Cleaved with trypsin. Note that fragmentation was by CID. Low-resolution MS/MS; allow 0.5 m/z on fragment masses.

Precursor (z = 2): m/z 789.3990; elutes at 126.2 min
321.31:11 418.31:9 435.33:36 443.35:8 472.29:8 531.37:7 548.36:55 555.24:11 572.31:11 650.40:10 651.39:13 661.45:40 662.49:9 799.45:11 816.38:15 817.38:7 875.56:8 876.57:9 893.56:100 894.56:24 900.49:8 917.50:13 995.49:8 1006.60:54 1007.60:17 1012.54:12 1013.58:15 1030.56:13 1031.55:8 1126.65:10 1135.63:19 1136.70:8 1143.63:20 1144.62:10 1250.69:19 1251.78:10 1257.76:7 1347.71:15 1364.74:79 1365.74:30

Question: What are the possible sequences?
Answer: NVNDELMTLLNSSK [99%]

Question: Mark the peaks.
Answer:
ion	m/z
y(3)	321.31
y(4)-NH3	418.31
y(4)	435.33
b(4)	443.35
y(5)-NH3	531.37
y(5)	548.36
b(5)-NH3	555.24
b(5)	572.31
y(6)	661.45
y(6) 13C	662.49
b(7)-NH3	799.45
b(7)	816.38
b(7) 13C	817.38
y(8)-H2O	875.56
y(8)-NH3	876.57
y(8)	893.56
y(8) 13C	894.56
b(8)-NH3	900.49
b(8)	917.50
y(9)	1006.60
y(9) 13C	1007.60
b(9)-H2O	1012.54
b(9)-NH3	1013.58
b(9)	1030.56
b(9) 13C	1031.55
b(10)-NH3	1126.65
y(10)	1135.63
y(10) 13C	1136.70
b(10)	1143.63
b(10) 13C	1144.62
y(11)	1250.69
y(11) 13C	1251.78
b(11)	1257.76
y(12)-NH3	1347.71
y(12)	1364.74
y(12) 13C	1365.74